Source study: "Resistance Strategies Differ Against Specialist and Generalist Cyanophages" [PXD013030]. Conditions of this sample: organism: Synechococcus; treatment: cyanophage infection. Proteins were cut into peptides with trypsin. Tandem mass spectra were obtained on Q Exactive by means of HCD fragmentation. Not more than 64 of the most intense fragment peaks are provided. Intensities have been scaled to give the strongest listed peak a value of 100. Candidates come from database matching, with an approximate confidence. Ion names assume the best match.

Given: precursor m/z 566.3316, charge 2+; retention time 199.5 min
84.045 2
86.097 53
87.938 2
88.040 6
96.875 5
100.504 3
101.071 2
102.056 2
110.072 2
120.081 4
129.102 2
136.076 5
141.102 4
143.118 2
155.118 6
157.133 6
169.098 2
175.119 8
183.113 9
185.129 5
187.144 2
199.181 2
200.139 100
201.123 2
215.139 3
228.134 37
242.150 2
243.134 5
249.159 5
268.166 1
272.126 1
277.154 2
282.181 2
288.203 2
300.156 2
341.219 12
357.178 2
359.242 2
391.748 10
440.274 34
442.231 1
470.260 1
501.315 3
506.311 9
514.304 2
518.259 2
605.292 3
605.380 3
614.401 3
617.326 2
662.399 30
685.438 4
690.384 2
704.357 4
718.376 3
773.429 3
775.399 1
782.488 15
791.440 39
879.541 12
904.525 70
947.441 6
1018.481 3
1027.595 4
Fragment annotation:
m/z 200.139: a2
m/z 904.525: y8
m/z 86.097: Imm-L/I
m/z 791.440: y7
m/z 228.134: b2
m/z 662.399: y6
m/z 341.219: b3
m/z 506.311: y4
m/z 175.119: y1
m/z 157.133: AL-CO internal
m/z 185.129: AL internal
m/z 243.134: LE internal
m/z 120.081: Imm-F
m/z 215.139: LE-CO internal
m/z 605.380: y5
m/z 102.056: Imm-E
m/z 359.242: y3
m/z 84.045: Imm-E-H2O
m/z 288.203: y2
m/z 300.156: LEG internal
m/z 470.260: b4
Match: NILEGVFALR
Probability correct: 0.99
Elemental formula: C52H86N14O14; Theoretical neutral mass: 1130.6448 Da; Mass error: +3.4 ppm; Intensity explained: 68%; Bonds covered: 8 of 9; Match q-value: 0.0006; Measured neutral mass: 1130.649 Da; Order not shown by the fragments: N1-I2